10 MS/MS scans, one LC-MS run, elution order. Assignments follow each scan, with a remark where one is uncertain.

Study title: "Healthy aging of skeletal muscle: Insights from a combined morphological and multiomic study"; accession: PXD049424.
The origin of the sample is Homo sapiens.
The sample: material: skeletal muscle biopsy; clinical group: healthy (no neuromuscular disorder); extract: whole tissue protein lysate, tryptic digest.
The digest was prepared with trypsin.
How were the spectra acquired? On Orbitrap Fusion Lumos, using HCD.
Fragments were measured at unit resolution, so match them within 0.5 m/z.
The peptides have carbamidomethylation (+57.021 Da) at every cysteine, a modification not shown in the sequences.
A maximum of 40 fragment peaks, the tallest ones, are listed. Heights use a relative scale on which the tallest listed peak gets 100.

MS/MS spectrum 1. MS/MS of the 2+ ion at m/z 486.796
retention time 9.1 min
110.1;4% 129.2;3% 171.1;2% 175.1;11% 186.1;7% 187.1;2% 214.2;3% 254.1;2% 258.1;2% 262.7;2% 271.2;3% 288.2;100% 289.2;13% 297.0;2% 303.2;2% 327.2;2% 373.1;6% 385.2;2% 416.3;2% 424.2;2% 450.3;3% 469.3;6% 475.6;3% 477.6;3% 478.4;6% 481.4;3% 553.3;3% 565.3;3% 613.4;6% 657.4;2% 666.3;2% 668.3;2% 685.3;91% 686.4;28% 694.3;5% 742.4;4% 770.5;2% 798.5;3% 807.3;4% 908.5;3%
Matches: {"WTLIQRR": 0.15, "WTQLRIR": 0.15, "other": 0.70}
Fragment annotation (top candidate):
110.1;4%[unassigned] 129.2;3%[unassigned] 171.1;2%[unassigned] 175.1;11%[y(1)] 186.1;7%[unassigned] 187.1;2%[unassigned] 214.2;3%[unassigned] 254.1;2%[unassigned] 258.1;2%[unassigned] 262.7;2%[unassigned] 271.2;3%[unassigned] 288.2;100%[b(2)] 289.2;13%[unassigned] 297.0;2%[unassigned] 303.2;2%[unassigned] 327.2;2%[unassigned] 373.1;6%[a(3)] 385.2;2%[unassigned] 416.3;2%[unassigned] 424.2;2%[unassigned] 450.3;3%[unassigned] 469.3;6%[unassigned] 475.6;3%[unassigned] 477.6;3%[unassigned] 478.4;6%[unassigned] 481.4;3%[unassigned] 553.3;3%[unassigned] 565.3;3%[unassigned] 613.4;6%[unassigned] 657.4;2%[unassigned] 666.3;2%[unassigned] 668.3;2%[y(5)-NH3] 685.3;91%[y(5)] 686.4;28%[y(5) 13C] 694.3;5%[unassigned] 742.4;4%[unassigned] 770.5;2%[unassigned] 798.5;3%[b(6)] 807.3;4%[unassigned] 908.5;3%[unassigned]

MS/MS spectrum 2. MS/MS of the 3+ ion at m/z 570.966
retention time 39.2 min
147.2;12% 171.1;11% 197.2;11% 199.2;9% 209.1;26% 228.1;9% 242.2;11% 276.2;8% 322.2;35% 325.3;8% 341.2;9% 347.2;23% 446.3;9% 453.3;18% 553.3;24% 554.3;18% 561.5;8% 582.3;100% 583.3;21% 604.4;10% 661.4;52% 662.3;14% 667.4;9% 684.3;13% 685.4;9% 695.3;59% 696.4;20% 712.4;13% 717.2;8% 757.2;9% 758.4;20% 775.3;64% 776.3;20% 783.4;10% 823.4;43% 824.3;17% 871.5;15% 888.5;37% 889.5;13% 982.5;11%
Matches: {"AHIMEIQLNGGTVAEK": 0.99}
PTMs: none
Calculated mass: 1709.8771 Da
Backbone bonds with an ion: 12 of 15
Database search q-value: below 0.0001
Residues whose order the peaks leave open: A1-H2, I6-Q7, G11-T12
Fragment annotation:
147.2;12%[y(1)] 171.1;11%[unassigned] 197.2;11%[unassigned] 199.2;9%[unassigned] 209.1;26%[b(2)] 228.1;9%[unassigned] 242.2;11%[unassigned] 276.2;8%[y(2)] 322.2;35%[b(3)] 325.3;8%[unassigned] 341.2;9%[unassigned] 347.2;23%[y(3)] 446.3;9%[y(4)] 453.3;18%[b(4)] 553.3;24%[unassigned] 554.3;18%[unassigned] 561.5;8%[unassigned] 582.3;100%[b(5)] 583.3;21%[b(5) 13C] 604.4;10%[y(6)] 661.4;52%[y(7)] 662.3;14%[y(7) 13C] 667.4;9%[a(6)] 684.3;13%[unassigned] 685.4;9%[unassigned] 695.3;59%[b(6) or y(13)²⁺] 696.4;20%[unassigned] 712.4;13%[unassigned] 717.2;8%[unassigned] 757.2;9%[unassigned] 758.4;20%[y(8)-NH3] 775.3;64%[y(8)] 776.3;20%[y(8) 13C] 783.4;10%[unassigned] 823.4;43%[b(7)] 824.3;17%[b(7) 13C] 871.5;15%[y(9)-NH3] 888.5;37%[y(9)] 889.5;13%[y(9) 13C] 982.5;11%[unassigned]

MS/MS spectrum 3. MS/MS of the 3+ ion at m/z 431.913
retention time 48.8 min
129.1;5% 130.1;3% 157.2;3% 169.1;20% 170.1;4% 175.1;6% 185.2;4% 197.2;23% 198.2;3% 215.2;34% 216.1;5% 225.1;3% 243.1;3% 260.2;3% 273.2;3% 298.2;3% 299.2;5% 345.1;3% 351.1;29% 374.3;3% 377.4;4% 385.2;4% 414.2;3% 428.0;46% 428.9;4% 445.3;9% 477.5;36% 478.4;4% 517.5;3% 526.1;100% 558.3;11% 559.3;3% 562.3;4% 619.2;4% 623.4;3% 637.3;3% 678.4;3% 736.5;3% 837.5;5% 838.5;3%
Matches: {"KEFMTVLANLK": 0.99}
PTMs: none
Calculated mass: 1292.7162 Da
Backbone bonds with an ion: 5 of 10
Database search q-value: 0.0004
Residues whose order the peaks leave open: K1-T5, L10-K11
Fragment annotation:
129.1;5%[unassigned] 130.1;3%[unassigned] 157.2;3%[unassigned] 169.1;20%[unassigned] 170.1;4%[unassigned] 175.1;6%[unassigned] 185.2;4%[unassigned] 197.2;23%[unassigned] 198.2;3%[unassigned] 215.2;34%[unassigned] 216.1;5%[unassigned] 225.1;3%[unassigned] 243.1;3%[y(2)-NH3] 260.2;3%[y(2)] 273.2;3%[unassigned] 298.2;3%[unassigned] 299.2;5%[unassigned] 345.1;3%[unassigned] 351.1;29%[unassigned] 374.3;3%[y(3)] 377.4;4%[unassigned] 385.2;4%[unassigned] 414.2;3%[unassigned] 428.0;46%[unassigned] 428.9;4%[unassigned] 445.3;9%[y(4)] 477.5;36%[unassigned] 478.4;4%[unassigned] 517.5;3%[unassigned] 526.1;100%[unassigned] 558.3;11%[y(5)] 559.3;3%[y(5) 13C] 562.3;4%[unassigned] 619.2;4%[b(5)-H2O] 623.4;3%[unassigned] 637.3;3%[b(5)] 678.4;3%[unassigned] 736.5;3%[b(6)] 837.5;5%[unassigned] 838.5;3%[unassigned]

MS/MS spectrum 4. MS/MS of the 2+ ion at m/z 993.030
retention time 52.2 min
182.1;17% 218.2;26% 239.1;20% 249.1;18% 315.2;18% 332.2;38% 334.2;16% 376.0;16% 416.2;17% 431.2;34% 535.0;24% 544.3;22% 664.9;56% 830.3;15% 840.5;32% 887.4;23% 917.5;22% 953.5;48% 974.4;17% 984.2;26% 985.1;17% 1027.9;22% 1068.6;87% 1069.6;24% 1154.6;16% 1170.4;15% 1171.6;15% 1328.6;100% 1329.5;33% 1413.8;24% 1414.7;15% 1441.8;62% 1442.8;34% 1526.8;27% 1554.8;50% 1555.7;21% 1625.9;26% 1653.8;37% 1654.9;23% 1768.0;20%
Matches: {"RLQEQNAIDMEIIVNAK": 0.99}
PTMs: none
Calculated mass: 1984.0412 Da
Backbone bonds with an ion: 8 of 16
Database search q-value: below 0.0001
Residues whose order the peaks leave open: R1-A7, M10-E11, A16-K17
Fragment annotation:
182.1;17%[unassigned] 218.2;26%[y(2)] 239.1;20%[unassigned] 249.1;18%[unassigned] 315.2;18%[y(3)-NH3] 332.2;38%[y(3)] 334.2;16%[unassigned] 376.0;16%[unassigned] 416.2;17%[unassigned] 431.2;34%[y(4)] 535.0;24%[b(9)²⁺] 544.3;22%[y(5)] 664.9;56%[b(11)²⁺] 830.3;15%[unassigned] 840.5;32%[b(7)] 887.4;23%[unassigned] 917.5;22%[y(8)] 953.5;48%[b(8)] 974.4;17%[unassigned] 984.2;26%[precursor-H2O²⁺] 985.1;17%[unassigned] 1027.9;22%[unassigned] 1068.6;87%[b(9)] 1069.6;24%[b(9) 13C] 1154.6;16%[unassigned] 1170.4;15%[unassigned] 1171.6;15%[a(10)] 1328.6;100%[b(11)] 1329.5;33%[b(11) 13C] 1413.8;24%[a(12)] 1414.7;15%[unassigned] 1441.8;62%[b(12)] 1442.8;34%[b(12) 13C] 1526.8;27%[a(13)] 1554.8;50%[b(13)] 1555.7;21%[b(13) 13C] 1625.9;26%[a(14)] 1653.8;37%[b(14)] 1654.9;23%[b(14) 13C] 1768.0;20%[b(15)]

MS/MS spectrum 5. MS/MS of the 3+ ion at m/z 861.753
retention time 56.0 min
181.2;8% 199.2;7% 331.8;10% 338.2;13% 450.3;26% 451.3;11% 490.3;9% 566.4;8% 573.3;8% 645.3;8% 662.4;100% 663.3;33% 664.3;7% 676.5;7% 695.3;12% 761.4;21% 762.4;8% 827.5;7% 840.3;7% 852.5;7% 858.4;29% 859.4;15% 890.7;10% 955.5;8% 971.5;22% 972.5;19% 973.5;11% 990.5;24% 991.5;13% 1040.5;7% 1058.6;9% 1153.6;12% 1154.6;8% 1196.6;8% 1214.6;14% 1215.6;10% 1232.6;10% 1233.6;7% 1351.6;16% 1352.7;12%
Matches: {"LSHIDEYISSSPTYQTVPDFQR": 0.99}
PTMs: none
Calculated mass: 2582.2289 Da
Backbone bonds with an ion: 13 of 21
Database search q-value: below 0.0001
Residues whose order the peaks leave open: L1-H3, I4-D5, P12-T13, Q15-T16, P18-D19, F20-R22
Fragment annotation:
181.2;8%[unassigned] 199.2;7%[unassigned] 331.8;10%[y(5)²⁺] 338.2;13%[b(3)] 450.3;26%[y(3)] 451.3;11%[unassigned] 490.3;9%[unassigned] 566.4;8%[b(5)] 573.3;8%[b(10)²⁺] 645.3;8%[y(5)-NH3] 662.4;100%[y(5)] 663.3;33%[y(5) 13C] 664.3;7%[unassigned] 676.5;7%[y(11)²⁺] 695.3;12%[b(6)] 761.4;21%[y(6)] 762.4;8%[y(6) 13C] 827.5;7%[unassigned] 840.3;7%[b(7)-H2O] 852.5;7%[b(15)-H2O²⁺] 858.4;29%[b(7)] 859.4;15%[b(7) 13C] 890.7;10%[unassigned] 955.5;8%[unassigned] 971.5;22%[b(8)] 972.5;19%[unassigned] 973.5;11%[unassigned] 990.5;24%[y(8)] 991.5;13%[y(8) 13C] 1040.5;7%[b(9)-H2O] 1058.6;9%[b(9)] 1153.6;12%[y(9)] 1154.6;8%[y(9) 13C] 1196.6;8%[unassigned] 1214.6;14%[b(11)-H2O] 1215.6;10%[b(11)-H2O 13C] 1232.6;10%[b(11)] 1233.6;7%[b(11) 13C] 1351.6;16%[y(11)] 1352.7;12%[y(11) 13C]

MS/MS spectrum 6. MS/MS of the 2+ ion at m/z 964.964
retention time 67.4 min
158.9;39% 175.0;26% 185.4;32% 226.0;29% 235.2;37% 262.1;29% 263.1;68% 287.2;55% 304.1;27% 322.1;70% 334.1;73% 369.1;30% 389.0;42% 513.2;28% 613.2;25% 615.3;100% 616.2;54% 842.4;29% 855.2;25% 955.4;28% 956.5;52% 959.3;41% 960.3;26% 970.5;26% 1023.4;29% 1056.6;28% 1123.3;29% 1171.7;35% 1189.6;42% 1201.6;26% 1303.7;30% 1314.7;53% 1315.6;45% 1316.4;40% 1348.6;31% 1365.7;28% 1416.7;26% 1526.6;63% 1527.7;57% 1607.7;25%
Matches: {"FRVPDLLEGCQYEFR": 0.90}
PTMs: only the fixed ones
Calculated mass: 1927.9251 Da
Backbone bonds with an ion: 7 of 14
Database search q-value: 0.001
Residues whose order the peaks leave open: F1-R2, P4-D5, L7-E8, G9-E13
Fragment annotation:
158.9;39%[unassigned] 175.0;26%[y(1)] 185.4;32%[unassigned] 226.0;29%[unassigned] 235.2;37%[unassigned] 262.1;29%[unassigned] 263.1;68%[unassigned] 287.2;55%[unassigned] 304.1;27%[b(2)] 322.1;70%[y(2)] 334.1;73%[unassigned] 369.1;30%[unassigned] 389.0;42%[unassigned] 513.2;28%[unassigned] 613.2;25%[unassigned] 615.3;100%[b(5)] 616.2;54%[unassigned] 842.4;29%[unassigned] 855.2;25%[unassigned] 955.4;28%[unassigned] 956.5;52%[unassigned] 959.3;41%[y(7)] 960.3;26%[y(7) 13C] 970.5;26%[b(8)] 1023.4;29%[unassigned] 1056.6;28%[unassigned] 1123.3;29%[unassigned] 1171.7;35%[unassigned] 1189.6;42%[unassigned] 1201.6;26%[y(9)] 1303.7;30%[unassigned] 1314.7;53%[y(10)] 1315.6;45%[unassigned] 1316.4;40%[unassigned] 1348.6;31%[unassigned] 1365.7;28%[unassigned] 1416.7;26%[unassigned] 1526.6;63%[y(12)] 1527.7;57%[y(12) 13C] 1607.7;25%[b(13)]

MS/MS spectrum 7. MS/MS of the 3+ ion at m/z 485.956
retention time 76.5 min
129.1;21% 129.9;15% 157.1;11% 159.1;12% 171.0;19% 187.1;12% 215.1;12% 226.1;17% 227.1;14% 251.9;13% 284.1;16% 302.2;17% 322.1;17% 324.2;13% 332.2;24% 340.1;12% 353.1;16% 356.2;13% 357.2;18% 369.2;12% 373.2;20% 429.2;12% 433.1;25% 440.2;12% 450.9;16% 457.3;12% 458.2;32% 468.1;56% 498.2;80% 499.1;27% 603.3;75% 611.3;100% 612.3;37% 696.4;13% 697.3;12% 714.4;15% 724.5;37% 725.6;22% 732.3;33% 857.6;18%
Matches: {"RLLDLLEGLTGQK": 0.99}
PTMs: none
Calculated mass: 1454.8457 Da
Backbone bonds with an ion: 6 of 12
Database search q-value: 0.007
Residues whose order the peaks leave open: R1-D4, G8-L9, G11-K13
Fragment annotation:
129.1;21%[a(1) or y(1)-H2O] 129.9;15%[unassigned] 157.1;11%[unassigned] 159.1;12%[unassigned] 171.0;19%[unassigned] 187.1;12%[unassigned] 215.1;12%[unassigned] 226.1;17%[unassigned] 227.1;14%[unassigned] 251.9;13%[unassigned] 284.1;16%[unassigned] 302.2;17%[y(6)²⁺] 322.1;17%[unassigned] 324.2;13%[unassigned] 332.2;24%[y(3)] 340.1;12%[unassigned] 353.1;16%[unassigned] 356.2;13%[unassigned] 357.2;18%[unassigned] 369.2;12%[unassigned] 373.2;20%[unassigned] 429.2;12%[unassigned] 433.1;25%[y(4)] 440.2;12%[unassigned] 450.9;16%[unassigned] 457.3;12%[unassigned] 458.2;32%[unassigned] 468.1;56%[unassigned] 498.2;80%[b(4)] 499.1;27%[b(4) 13C] 603.3;75%[y(6)] 611.3;100%[b(5)] 612.3;37%[b(5) 13C] 696.4;13%[unassigned] 697.3;12%[unassigned] 714.4;15%[unassigned] 724.5;37%[b(6)] 725.6;22%[b(6) 13C] 732.3;33%[y(7)] 857.6;18%[unassigned]

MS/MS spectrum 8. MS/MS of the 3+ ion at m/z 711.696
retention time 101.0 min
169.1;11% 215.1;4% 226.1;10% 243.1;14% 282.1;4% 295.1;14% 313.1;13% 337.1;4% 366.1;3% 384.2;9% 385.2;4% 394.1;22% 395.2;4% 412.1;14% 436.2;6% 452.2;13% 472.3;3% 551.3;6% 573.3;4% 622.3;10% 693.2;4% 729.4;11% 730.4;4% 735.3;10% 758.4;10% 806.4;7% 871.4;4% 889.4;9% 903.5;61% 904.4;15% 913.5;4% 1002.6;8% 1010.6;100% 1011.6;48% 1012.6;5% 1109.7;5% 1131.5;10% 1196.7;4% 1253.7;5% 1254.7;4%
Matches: {"LEMPSSLMLEVPALADFNR": 0.99}
PTMs: none
Calculated mass: 2132.0646 Da
Backbone bonds with an ion: 10 of 18
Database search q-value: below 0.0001
Residues whose order the peaks leave open: M3-L7, L9-V11, F17-R19
Fragment annotation:
169.1;11%[unassigned] 215.1;4%[a(2)] 226.1;10%[b(2)-NH3] 243.1;14%[b(2)] 282.1;4%[unassigned] 295.1;14%[unassigned] 313.1;13%[unassigned] 337.1;4%[unassigned] 366.1;3%[unassigned] 384.2;9%[unassigned] 385.2;4%[unassigned] 394.1;22%[unassigned] 395.2;4%[unassigned] 412.1;14%[unassigned] 436.2;6%[y(3)] 452.2;13%[y(8)²⁺] 472.3;3%[unassigned] 551.3;6%[y(4)] 573.3;4%[unassigned] 622.3;10%[y(5)] 693.2;4%[unassigned] 729.4;11%[unassigned] 730.4;4%[unassigned] 735.3;10%[y(6)] 758.4;10%[b(7)] 806.4;7%[y(7)] 871.4;4%[unassigned] 889.4;9%[b(8)] 903.5;61%[y(8)] 904.4;15%[y(8) 13C] 913.5;4%[unassigned] 1002.6;8%[unassigned] 1010.6;100%[y(18)²⁺] 1011.6;48%[unassigned] 1012.6;5%[unassigned] 1109.7;5%[unassigned] 1131.5;10%[y(10) or b(10)] 1196.7;4%[unassigned] 1253.7;5%[unassigned] 1254.7;4%[unassigned]

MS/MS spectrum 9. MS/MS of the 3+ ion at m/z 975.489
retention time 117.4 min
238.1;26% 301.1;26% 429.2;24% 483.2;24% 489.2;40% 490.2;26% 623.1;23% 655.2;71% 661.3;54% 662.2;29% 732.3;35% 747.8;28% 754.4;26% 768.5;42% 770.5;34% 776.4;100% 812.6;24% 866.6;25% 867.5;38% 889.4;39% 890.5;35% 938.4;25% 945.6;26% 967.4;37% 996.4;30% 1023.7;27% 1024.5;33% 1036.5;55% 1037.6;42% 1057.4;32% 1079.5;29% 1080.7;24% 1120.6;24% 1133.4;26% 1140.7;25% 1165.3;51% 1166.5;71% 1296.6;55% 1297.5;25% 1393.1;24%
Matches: {"LPMSIIIVGVGGADFSAMEFLDGDGGSLR": 0.90}
PTMs: none
Calculated mass: 2923.4460 Da
Backbone bonds with an ion: 12 of 28
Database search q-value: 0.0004
Residues whose order the peaks leave open: L1-S4, G9-V10, G11-A17, G23-D24, G25-R29
Fragment annotation:
238.1;26%[unassigned] 301.1;26%[unassigned] 429.2;24%[b(4)] 483.2;24%[unassigned] 489.2;40%[y(5)] 490.2;26%[unassigned] 623.1;23%[unassigned] 655.2;71%[b(6)] 661.3;54%[y(7)] 662.2;29%[y(7) 13C] 732.3;35%[unassigned] 747.8;28%[unassigned] 754.4;26%[unassigned] 768.5;42%[b(7)] 770.5;34%[b(16)-H2O²⁺] 776.4;100%[y(8)] 812.6;24%[unassigned] 866.6;25%[unassigned] 867.5;38%[b(8)] 889.4;39%[y(9)] 890.5;35%[unassigned] 938.4;25%[unassigned] 945.6;26%[unassigned] 967.4;37%[unassigned] 996.4;30%[unassigned] 1023.7;27%[b(10)] 1024.5;33%[unassigned] 1036.5;55%[y(10)] 1037.6;42%[y(10) 13C] 1057.4;32%[unassigned] 1079.5;29%[unassigned] 1080.7;24%[unassigned] 1120.6;24%[unassigned] 1133.4;26%[unassigned] 1140.7;25%[unassigned] 1165.3;51%[y(11)] 1166.5;71%[unassigned] 1296.6;55%[y(12)] 1297.5;25%[y(12) 13C] 1393.1;24%[unassigned]

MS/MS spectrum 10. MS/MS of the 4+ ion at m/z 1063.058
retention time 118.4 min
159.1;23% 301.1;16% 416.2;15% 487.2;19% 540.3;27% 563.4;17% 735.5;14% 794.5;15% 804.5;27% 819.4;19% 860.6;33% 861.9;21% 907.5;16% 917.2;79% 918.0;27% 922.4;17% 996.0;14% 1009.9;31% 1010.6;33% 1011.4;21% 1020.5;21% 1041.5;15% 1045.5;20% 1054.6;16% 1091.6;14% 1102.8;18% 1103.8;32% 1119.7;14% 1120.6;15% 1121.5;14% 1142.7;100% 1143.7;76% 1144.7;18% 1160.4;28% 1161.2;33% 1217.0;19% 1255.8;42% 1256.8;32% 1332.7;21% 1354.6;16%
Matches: {"SEAHDPNMTHPEFLILWWNIFTTNVLPLLQQFGLVK": 0.90}
PTMs: none
Calculated mass: 4248.1870 Da
Backbone bonds with an ion: 14 of 35
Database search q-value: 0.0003
Residues whose order the peaks leave open: S1-D5, P6-H10, P11-L16, F21-N24, G33-K36
Fragment annotation:
159.1;23%[imm W] 301.1;16%[unassigned] 416.2;15%[y(4)] 487.2;19%[unassigned] 540.3;27%[b(5)] 563.4;17%[y(5)] 735.5;14%[unassigned] 794.5;15%[unassigned] 804.5;27%[unassigned] 819.4;19%[y(7)] 860.6;33%[b(15)²⁺ or b(21)³⁺] 861.9;21%[unassigned] 907.5;16%[unassigned] 917.2;79%[b(16)²⁺] 918.0;27%[unassigned] 922.4;17%[unassigned] 996.0;14%[unassigned] 1009.9;31%[b(17)²⁺] 1010.6;33%[unassigned] 1011.4;21%[unassigned] 1020.5;21%[unassigned] 1041.5;15%[unassigned] 1045.5;20%[y(9)] 1054.6;16%[unassigned] 1091.6;14%[unassigned] 1102.8;18%[b(18)²⁺] 1103.8;32%[unassigned] 1119.7;14%[unassigned] 1120.6;15%[b(10)] 1121.5;14%[unassigned] 1142.7;100%[y(10)] 1143.7;76%[y(10) 13C] 1144.7;18%[unassigned] 1160.4;28%[b(19)²⁺] 1161.2;33%[unassigned] 1217.0;19%[b(20)²⁺] 1255.8;42%[y(11)] 1256.8;32%[y(11) 13C] 1332.7;21%[unassigned] 1354.6;16%[y(12)]